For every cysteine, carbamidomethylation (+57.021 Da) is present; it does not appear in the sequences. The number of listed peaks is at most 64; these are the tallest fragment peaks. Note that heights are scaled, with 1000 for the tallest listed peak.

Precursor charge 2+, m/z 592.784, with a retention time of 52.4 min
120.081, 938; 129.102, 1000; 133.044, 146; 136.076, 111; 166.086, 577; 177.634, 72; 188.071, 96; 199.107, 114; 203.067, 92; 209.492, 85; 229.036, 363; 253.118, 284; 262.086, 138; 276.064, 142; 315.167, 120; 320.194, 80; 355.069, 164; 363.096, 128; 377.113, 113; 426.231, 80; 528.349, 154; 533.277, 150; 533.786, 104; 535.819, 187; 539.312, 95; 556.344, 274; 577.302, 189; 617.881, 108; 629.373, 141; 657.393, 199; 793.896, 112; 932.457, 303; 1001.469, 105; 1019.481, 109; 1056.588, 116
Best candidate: KISNITCDSF (confidence 90%)
Molecular formula: C50H81N13O18S
Calculated mass: 1183.5543 Da
Share of listed intensity explained: 55%
Bonds covered: 4 of 9
Protein match: Phytanoyl-CoA hydroxylase-interacting protein-like (PHYHIPL, Q96FC7)
Protein's organism: Homo sapiens
Neutral mass: 1183.553 Da
Order not fixed by the main ion series: K1-I5, C7-D8
Fragment annotation: 120.081 imm(F), 133.044 imm(C(cam)), 166.086 y1, 203.067 int(DS), 253.118 y2, 262.086 int(TC), 276.064 int(CD), 315.167 int(ISN), 320.194 b6-H2O^2+, 363.096 int(CDS), 377.113 int(TCD), 426.231 b4-NH3, 528.349 a5, 556.344 b5, 657.393 b6, 932.457 b8, 1001.469 b9-H2O, 1019.481 b9

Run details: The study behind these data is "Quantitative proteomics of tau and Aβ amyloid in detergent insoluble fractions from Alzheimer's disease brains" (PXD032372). The sample was sourced from Homo sapiens. Sample conditions: material: frontal cortex; clinical group: Alzheimer's disease. Digest: Lys-N. MS2 spectra: HCD, acquired on Orbitrap Eclipse.